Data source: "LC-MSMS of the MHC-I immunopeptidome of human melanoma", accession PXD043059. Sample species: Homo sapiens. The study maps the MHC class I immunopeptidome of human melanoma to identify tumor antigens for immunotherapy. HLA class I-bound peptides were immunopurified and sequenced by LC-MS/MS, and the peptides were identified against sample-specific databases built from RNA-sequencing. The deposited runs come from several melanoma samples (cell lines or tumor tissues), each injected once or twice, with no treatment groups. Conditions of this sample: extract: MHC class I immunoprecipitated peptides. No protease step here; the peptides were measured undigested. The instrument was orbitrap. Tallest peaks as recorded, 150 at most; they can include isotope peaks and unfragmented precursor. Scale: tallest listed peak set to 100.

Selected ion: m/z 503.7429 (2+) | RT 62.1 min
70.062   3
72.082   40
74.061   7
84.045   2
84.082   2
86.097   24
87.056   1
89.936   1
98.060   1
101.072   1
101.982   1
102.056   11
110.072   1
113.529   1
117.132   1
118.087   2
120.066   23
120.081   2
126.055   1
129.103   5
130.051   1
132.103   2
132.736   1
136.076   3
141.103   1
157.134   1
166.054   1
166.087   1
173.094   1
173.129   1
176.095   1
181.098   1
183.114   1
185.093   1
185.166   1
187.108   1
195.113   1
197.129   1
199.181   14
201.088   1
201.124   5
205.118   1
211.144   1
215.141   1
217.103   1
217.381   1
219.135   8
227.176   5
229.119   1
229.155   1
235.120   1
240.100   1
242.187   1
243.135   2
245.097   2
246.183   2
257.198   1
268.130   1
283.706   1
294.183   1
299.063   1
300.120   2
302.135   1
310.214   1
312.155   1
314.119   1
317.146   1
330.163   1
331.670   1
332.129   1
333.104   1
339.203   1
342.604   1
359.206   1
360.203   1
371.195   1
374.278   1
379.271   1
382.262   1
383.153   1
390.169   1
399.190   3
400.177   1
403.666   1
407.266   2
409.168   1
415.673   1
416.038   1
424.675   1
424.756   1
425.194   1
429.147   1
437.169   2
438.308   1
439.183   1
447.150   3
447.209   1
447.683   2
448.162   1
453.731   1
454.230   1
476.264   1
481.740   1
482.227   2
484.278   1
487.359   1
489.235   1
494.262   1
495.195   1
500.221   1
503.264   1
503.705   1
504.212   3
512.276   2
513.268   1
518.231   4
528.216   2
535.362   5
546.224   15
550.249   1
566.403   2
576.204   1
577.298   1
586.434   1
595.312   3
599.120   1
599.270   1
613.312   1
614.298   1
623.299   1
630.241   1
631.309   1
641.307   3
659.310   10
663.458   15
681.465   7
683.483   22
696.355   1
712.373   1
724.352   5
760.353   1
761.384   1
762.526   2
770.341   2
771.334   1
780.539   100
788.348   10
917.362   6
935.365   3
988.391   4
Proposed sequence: M[Oxidation]PSDVLEVT
ID confidence: 99%
Modified residues: oxidation on M1
Elemental formula: C42H71N9O17S
Monoisotopic mass: 1005.4689 Da
Precursor mass error: +2.4 ppm
Explained intensity: 40%
Backbone bonds with an ion: 6 of 8
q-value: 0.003
Protein: Eukaryotic initiation factor 4A-I (EIF4A1, P60842)
Annotated peaks: 120.07 [y1 +T], 219.14 [y2 +V], 245.10 [b2 +M[Oxidation]P], 332.13 [b3 +S], 546.22 [b5 +DV], 659.31 [b6 +L], 788.35 [b7 +E], 102.06 [y1-H2O], 201.12 [y2-H2O], 181.10 [b2-CH4SO], 268.13 [b3-CH4SO], 314.12 [b3-H2O], 429.15 [b4-H2O], 482.23 [b5-CH4SO], 528.22 [b5-H2O], 595.31 [b6-CH4SO], 724.35 [b7-CH4SO], 770.34 [b7-H2O], 217.10 [a2], 518.23 [a5], 760.35 [a7], 300.12 [int. PSD], 302.14 [int. SDV], 399.19 [int. PSDV], 512.28 [int. PSDVL], 72.08 [imm. V], 74.06 [imm. T], 84.05 [imm. E-H2O], 86.10 [imm. L/I]
Probably mixed in: LLPPVLKKV (2+, m/z 503.86): 118.09 [y1], 227.18 [b2], 246.18 [y2], 374.28 [y3], 487.36 [y4], 586.43 [y5], 683.48 [y6], 780.54 [y7]